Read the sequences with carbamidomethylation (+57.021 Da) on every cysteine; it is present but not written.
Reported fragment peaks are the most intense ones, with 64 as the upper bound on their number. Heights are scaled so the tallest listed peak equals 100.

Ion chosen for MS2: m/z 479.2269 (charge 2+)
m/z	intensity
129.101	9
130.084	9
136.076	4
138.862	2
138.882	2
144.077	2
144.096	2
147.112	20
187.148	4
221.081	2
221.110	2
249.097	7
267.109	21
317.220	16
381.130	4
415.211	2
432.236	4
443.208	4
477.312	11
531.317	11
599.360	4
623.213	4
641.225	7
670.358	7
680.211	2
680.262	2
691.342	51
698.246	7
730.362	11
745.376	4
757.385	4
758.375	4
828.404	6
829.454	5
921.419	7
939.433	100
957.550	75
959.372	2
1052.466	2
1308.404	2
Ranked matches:
  EHCVDGIK 99%
Modified residues: only the fixed ones
Precursor mass error: +0.7 ppm
Matched intensity: 38%
Bond coverage: 6 of 7
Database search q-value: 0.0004
Observed mass: 956.439 Da
Explained peaks: y1-18 at 129.101, y1-17 at 130.084, y1 at 147.112, b2-18 at 249.097, b2 at 267.109, y3 at 317.220, y4-17 at 415.211, y5 at 531.317, b5-18 at 623.213, b5 at 641.225, y6 at 691.342, b6 at 698.246, y7 at 828.404

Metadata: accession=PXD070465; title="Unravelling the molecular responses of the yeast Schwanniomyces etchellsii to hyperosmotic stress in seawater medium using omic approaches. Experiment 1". The sample: organism: Schwanniomyces etchellsii; strain: CECT 11406; material: yeast cells. The enzyme used for digestion was trypsin. The peptides were measured on TripleTOF 6600+.